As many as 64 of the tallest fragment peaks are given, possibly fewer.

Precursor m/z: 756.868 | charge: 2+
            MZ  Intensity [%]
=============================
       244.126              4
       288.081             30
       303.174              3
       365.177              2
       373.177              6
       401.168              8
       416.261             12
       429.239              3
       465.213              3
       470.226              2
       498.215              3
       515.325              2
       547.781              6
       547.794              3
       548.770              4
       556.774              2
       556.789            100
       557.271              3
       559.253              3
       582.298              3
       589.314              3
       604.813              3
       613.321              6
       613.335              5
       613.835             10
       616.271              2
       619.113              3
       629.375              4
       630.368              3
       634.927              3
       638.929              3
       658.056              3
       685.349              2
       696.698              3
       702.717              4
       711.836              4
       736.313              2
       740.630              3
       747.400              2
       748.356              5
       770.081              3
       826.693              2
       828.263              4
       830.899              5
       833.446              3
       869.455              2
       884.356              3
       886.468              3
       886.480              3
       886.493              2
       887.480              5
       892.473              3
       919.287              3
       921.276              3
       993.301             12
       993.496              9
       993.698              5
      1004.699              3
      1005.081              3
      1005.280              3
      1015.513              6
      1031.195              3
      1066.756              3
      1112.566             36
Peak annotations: y2 +QR = 303.174 | y3 +L = 416.261 | y4 +V = 515.325 | y5 +N = 629.375 | y7 +QE = 886.480 | y8 +E = 1015.513 | y9 +P = 1112.566 | y9++ = 556.789 | y10++ +L = 613.335 | b3 +DGD = 288.081 | b4 +L = 401.168 | b5 +P = 498.215 | b8 +EQE = 884.356 | y7-NH3 = 869.455 | y9-H2O++ = 547.781 | y10-NH3++ = 604.813 | a5 = 470.226 | precursor-NH3++ = 748.356
Possible identities:
  DGDLPEQENVLQR (prob. 0.99)
Modifications: none
Formula: C62H101N19O25
Calculated mass: 1511.7216 Da
Cleavages seen: 8 of 12
Protein match: Perilipin-1 (Plin1, Q8CGN5)
Protein positions: 11-23
Organism: Mus musculus
Precursor neutral mass: 1511.721 Da
Residues whose order the peaks leave open: D1-D3, Q7-E8, Q12-R13

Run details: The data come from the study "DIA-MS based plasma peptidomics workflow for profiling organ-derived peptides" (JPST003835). The material is from Mus musculus. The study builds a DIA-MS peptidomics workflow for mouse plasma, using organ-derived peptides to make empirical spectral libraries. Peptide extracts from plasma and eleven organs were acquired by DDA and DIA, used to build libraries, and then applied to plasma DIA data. Sample details: material: plasma; extract: endogenous peptide extract. Digestion enzyme: none used. Recorded on timsTOF HT.